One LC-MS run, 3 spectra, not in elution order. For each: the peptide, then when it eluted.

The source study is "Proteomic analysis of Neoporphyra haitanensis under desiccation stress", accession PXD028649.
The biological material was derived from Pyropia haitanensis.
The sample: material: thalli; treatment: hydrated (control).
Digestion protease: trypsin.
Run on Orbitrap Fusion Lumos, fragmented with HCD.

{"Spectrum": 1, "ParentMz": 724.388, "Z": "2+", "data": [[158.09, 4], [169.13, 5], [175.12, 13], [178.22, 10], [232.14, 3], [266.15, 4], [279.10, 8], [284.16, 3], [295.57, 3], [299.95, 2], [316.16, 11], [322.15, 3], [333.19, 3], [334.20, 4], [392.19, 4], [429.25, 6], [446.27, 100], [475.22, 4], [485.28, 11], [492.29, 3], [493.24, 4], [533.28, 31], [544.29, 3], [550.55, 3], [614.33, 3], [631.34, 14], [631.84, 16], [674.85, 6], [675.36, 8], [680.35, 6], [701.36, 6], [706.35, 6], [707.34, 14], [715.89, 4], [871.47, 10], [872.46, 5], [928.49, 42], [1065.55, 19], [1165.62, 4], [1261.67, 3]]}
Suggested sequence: VSPVHGGLSEPVNR
Assignment confidence: near certain, 99%
Fragment matches: 158.09 [y1-NH3] | 175.12 [y1] | 266.15 [b3-H2O] | 284.16 [b3] | 485.28 [y4] | 533.28 [y10++] | 614.33 [y5] | 631.34 [y12++] | 631.84 [y12++ 13C] | 674.85 [y13++] | 701.36 [y6] | 871.47 [y8] | 928.49 [y9] | 1065.55 [y10] | 1261.67 [y12]
RT: 13.4 min

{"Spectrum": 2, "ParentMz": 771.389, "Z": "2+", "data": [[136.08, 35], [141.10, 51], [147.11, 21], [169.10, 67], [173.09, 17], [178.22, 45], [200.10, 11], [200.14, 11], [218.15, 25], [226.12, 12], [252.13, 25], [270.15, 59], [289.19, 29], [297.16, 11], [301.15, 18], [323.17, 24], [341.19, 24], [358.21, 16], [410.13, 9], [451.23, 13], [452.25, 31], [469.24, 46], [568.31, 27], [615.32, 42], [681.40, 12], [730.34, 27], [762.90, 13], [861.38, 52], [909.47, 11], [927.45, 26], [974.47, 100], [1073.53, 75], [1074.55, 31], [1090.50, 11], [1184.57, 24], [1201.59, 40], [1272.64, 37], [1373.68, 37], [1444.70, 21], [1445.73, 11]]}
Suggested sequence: PATAQVLMDYYAAK
Assignment confidence: near certain, 99%
Fragment matches: 136.08 [imm Y] | 141.10 [a2] | 147.11 [y1] | 169.10 [b2] | 173.09 [int. AT] | 200.10 [int. AQ] | 200.14 [y2-H2O] | 218.15 [y2] | 252.13 [b3-H2O] | 270.15 [b3] | 289.19 [y3] | 301.15 [int. TAQ] | 323.17 [b4-H2O] | 341.19 [b4] | 451.23 [b5-H2O] | 452.25 [y4] | 469.24 [b5] | 568.31 [b6] | 615.32 [y5] | 681.40 [b7] | 730.34 [y6] | 861.38 [y7] | 927.45 [b9] | 974.47 [y8] | 1073.53 [y9] | 1184.57 [y10-NH3] | 1201.59 [y10] | 1272.64 [y11] | 1373.68 [y12] | 1444.70 [y13]
RT: 44.4 min

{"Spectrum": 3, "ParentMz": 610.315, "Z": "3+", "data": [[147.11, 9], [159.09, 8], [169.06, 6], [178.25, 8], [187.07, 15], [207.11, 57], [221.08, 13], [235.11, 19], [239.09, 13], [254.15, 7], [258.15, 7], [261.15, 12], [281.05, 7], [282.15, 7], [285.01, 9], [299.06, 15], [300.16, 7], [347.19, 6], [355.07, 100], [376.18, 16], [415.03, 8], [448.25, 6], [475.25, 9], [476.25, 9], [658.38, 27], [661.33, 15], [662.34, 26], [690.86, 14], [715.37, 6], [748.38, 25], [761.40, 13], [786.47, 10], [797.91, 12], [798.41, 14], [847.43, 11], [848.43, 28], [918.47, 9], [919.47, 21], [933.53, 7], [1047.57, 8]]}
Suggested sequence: AYVDGFENFKPITAEK
Assignment confidence: very likely, 90%
Fragment matches: 147.11 [y1] | 207.11 [a2] | 235.11 [b2] | 347.19 [y3] | 448.25 [y4] | 658.38 [y6] | 690.86 [y12++] | 748.38 [y13++] | 786.47 [y7] | 797.91 [y14++] | 798.41 [y14++ 13C] | 933.53 [y8] | 1047.57 [y9]
RT: 40.1 min